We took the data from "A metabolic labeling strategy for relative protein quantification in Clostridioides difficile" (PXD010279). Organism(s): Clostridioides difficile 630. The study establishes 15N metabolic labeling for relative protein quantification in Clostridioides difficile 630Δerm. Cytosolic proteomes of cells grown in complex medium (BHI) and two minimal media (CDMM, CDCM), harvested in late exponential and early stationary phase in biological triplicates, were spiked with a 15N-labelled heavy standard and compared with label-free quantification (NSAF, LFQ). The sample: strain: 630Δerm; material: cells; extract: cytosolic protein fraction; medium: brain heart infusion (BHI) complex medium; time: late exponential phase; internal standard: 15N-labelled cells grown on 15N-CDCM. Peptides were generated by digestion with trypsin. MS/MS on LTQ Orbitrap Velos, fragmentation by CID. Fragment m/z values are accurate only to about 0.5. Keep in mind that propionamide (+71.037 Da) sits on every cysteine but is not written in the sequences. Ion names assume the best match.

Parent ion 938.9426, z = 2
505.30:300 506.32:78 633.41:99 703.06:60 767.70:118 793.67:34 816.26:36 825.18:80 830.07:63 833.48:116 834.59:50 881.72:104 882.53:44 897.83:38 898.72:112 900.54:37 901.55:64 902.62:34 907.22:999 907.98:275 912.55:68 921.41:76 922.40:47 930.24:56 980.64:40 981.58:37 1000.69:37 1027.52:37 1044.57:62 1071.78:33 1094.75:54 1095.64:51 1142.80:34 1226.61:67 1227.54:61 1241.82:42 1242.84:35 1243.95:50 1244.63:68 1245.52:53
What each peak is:
mz,ion
505.30,y4+
633.41,y5+ +K
833.48,y7+ +SL
980.64,y8+ +F
1094.75,y9+ +N
1241.82,y10+ +M[+15.9949]
703.06,y11++ +Y
767.70,y12++ +E
825.18,y13++ +D
881.72,y14++ +L
1044.57,b8+
1244.63,b10+ +SL
1027.52,b8-NH3+
1226.61,b10-H2O+
506.32,y4+ isotope
834.59,y7+ isotope
1242.84,y10+ isotope
1245.52,b10+ isotope
Rank 1: DLDEYM[+15.9949]NFSLKPNFK
Confidence: confident
Molecular formula: C85H125N19O27S | Matched intensity: 39% | Bonds covered: 10 of 14 | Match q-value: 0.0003 | Protein match: Isoleucine--tRNA ligase (ileS, Q182V2) | Protein positions: 857-871 | Organism: Clostridioides difficile | Measured neutral mass: 1875.871 Da | Order not shown by the fragments: S9-L10, P12-K15